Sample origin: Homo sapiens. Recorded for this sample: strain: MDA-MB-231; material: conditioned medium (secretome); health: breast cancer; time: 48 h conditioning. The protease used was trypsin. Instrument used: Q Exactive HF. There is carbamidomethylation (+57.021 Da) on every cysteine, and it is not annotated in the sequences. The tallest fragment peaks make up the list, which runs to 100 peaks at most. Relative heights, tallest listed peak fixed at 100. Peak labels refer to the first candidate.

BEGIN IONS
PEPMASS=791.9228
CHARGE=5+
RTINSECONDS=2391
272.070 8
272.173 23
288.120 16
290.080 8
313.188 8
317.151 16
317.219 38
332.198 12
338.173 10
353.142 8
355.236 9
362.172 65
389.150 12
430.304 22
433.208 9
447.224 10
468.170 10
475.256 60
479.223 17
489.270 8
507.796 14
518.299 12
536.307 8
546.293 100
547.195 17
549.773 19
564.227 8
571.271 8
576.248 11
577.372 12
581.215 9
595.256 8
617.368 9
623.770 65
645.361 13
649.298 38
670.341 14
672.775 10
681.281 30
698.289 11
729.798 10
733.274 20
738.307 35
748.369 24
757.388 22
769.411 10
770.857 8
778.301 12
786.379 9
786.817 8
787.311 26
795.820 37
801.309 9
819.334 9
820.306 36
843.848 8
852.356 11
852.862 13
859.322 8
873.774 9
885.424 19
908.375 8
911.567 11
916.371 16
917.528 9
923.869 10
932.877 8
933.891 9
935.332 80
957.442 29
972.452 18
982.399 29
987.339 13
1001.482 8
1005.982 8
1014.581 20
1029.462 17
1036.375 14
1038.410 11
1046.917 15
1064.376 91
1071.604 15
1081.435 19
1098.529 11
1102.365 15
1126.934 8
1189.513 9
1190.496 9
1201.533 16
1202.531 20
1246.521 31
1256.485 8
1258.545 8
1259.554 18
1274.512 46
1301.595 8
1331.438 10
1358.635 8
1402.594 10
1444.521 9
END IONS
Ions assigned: internal-EC-H2O (272.070) | internal-EC (290.080) | internal-CLD (389.150) | b7++ (468.170) | y4 (489.270) | b4 (547.195) | b9++ (581.215) | y10++ (595.256) | y11++ (623.770) | y5 (649.298) | y12-NH3++ (672.775) | y12++ (681.281) | b17+++ (698.289) | y13-NH3++ (729.798) | b5 (733.274) | y13++ (738.307) | y6 (748.369) | y14-H2O++ (786.817) | y14-NH3++ (787.311) | y14++ (795.820) | b6 (820.306) | y15-NH3++ (843.848) | y15++ (852.356) | y15++ 13C (852.862) | y7 (885.424) | b15-H2O++ (916.371) | y16-NH3++ (923.869) | b7 (935.332) | y8 (972.452) | b16++ (982.399) | a8 (1036.375) | b17-NH3++ (1038.410) | b17++ (1046.917) | b8 (1064.376) | b18++ (1126.934) | y10 (1189.513) | y11 (1246.521) | b10-H2O (1256.485) | b10 (1274.512) | b11 (1402.594)
Best hit: DCRDWSDEPIKECGTNECLDNN[Deamidated]GGCSHVCNDLK [98%]
Mods: deamidation on N22 | Calculated monoisotopic mass: 3954.5608 Da | Precursor mass error: +4.3 ppm | Explained intensity: 48% | Bonds covered: 21 of 32 | From protein: Low-density lipoprotein receptor (LDLR, P01130) | Taxon: Homo sapiens | Residues whose order the peaks leave open: D1-D4, E12-N16, G24-C25, N30-K33